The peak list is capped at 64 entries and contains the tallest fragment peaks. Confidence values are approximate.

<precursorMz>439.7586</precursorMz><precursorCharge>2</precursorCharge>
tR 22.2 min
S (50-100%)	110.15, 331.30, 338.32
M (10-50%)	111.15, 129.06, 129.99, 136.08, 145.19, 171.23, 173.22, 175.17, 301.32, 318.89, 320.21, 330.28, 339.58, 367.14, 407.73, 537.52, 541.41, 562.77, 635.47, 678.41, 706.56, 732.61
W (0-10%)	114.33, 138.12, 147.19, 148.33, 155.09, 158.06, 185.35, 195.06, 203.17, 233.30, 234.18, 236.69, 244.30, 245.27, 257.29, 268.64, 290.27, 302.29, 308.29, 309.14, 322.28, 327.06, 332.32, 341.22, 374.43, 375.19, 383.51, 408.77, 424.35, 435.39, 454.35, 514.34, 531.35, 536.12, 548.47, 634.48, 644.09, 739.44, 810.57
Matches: {"SLHPLPSK": "very strong"}
Modified residues: none
Chemical formula: C40H67N11O11
Bond coverage: 6 of 7
Species: Deinococcus radiodurans
Measured neutral mass: 877.503 Da
Order taken from the database: S1-L2
Fragment ions: y1 147.19 | y2 234.18 | y3 331.30 | y5 541.41 | y6 678.41 | b3 338.32 | b4 435.39 | b5 548.47 | b7 732.61 | b3-H2O 320.21 | b5-NH3 531.35 | a2 173.22 | imm. H 110.15

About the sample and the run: The sample was sourced from Deinococcus radiodurans R1 = ATCC 13939 = DSM 20539. Conditions of this sample: strain: R1 (ATCC 13939); material: whole-cell lysate; genotype: wild type; treatment: 8-oxoG-modified RNA bait; medium: TGY; time: harvested at OD600 0.8; extract: RNA affinity pull-down eluate. Peptides were produced with trypsin as the protease. Ions fragmented via HCD. Expect fragment mass errors of up to 0.5 m/z.